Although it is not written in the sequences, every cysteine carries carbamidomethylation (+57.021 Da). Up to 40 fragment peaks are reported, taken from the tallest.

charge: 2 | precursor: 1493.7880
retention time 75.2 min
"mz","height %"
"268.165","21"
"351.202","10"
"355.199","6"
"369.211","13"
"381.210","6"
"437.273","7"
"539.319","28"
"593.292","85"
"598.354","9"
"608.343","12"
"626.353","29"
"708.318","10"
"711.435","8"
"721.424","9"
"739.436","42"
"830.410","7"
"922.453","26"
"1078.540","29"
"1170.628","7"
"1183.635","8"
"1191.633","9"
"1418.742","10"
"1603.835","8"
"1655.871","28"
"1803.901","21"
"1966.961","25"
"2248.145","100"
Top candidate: LSPAVTGLPAIYAEGQGGLLGVTLDPDYAK
Confidence: 90%
Calculated monoisotopic mass: 2985.5699 Da
Error: -2.8 ppm
Intensity explained: 90%
Cleavages seen: 13 of 29
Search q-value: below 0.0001
From protein: Glucose / sorbosone dehydrogenase (CCNA_01575, A0A0H3C7S1)
Organism: Caulobacter vibrioides
Residues whose order the peaks leave open: L1-A4, V5-G7, P9-I11, A13-E14, G15-Q16, G17-L19, G21-V22, T23-L24, P26-D27, Y28-K30
Assigned peaks: {"internal PAV": 268.165, "b4-H2O": 351.202, "internal SPAV": 355.199, "b4": 369.211, "y3": 381.210, "internal PAVTGL": 539.319, "y5": 593.292, "a7": 598.354, "b7-H2O": 608.343, "b7": 626.353, "y6": 708.318, "a8": 711.435, "b8-H2O": 721.424, "b8": 739.436, "y8": 922.453, "y10": 1078.540, "y11": 1191.633, "y14": 1418.742, "y16": 1603.835, "y18": 1803.901, "y19": 1966.961, "y22": 2248.145}

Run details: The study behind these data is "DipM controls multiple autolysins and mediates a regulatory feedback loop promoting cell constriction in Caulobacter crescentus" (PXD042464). The sample is from Caulobacter vibrioides. Conditions of this sample: strain: NA1000 derivative; material: cells; extract: anti-FLAG co-immunoprecipitation after formaldehyde crosslinking. Proteolysis was carried out with trypsin. Measured on Q Exactive Plus (HCD).